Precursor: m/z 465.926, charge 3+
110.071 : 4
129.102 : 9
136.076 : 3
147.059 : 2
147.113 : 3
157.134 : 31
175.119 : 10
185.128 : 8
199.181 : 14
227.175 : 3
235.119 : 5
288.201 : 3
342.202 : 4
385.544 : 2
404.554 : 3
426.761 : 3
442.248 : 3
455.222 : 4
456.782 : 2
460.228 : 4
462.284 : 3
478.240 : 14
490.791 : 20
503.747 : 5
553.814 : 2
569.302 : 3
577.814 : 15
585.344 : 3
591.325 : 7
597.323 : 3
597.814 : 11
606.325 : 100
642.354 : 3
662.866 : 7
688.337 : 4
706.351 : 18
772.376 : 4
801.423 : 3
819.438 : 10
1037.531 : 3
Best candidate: ALGC[+71.0371]GAHLSALRR (fairly confident)
Monoisotopic mass: 1394.7565 Da
Protein: tRNA pseudouridine synthase B (truB, B2UQ50)
Residues: 190-202
Species: Akkermansia muciniphila
Neutral mass: 1394.756 Da
Residues the ladder does not order: H7-R12
Peak assignments:
110.071: immonium H
157.134: a2
175.119: y1
185.128: b2
385.544: y10^3
404.554: y11^3
426.761: y7^2
442.248: y12^3
462.284: y8^2
490.791: y9^2
569.302: y10-17^2
577.814: y10^2
585.344: y5-17
597.323: y11-18^2
597.814: y11-17^2
606.325: y11^2
662.866: y12^2

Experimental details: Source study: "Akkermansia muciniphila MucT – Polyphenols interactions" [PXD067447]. This one is from Akkermansia muciniphila ATCC BAA-835. The peptides result from digestion with trypsin. Which instrument and fragmentation? Orbitrap Exploris 480 and HCD.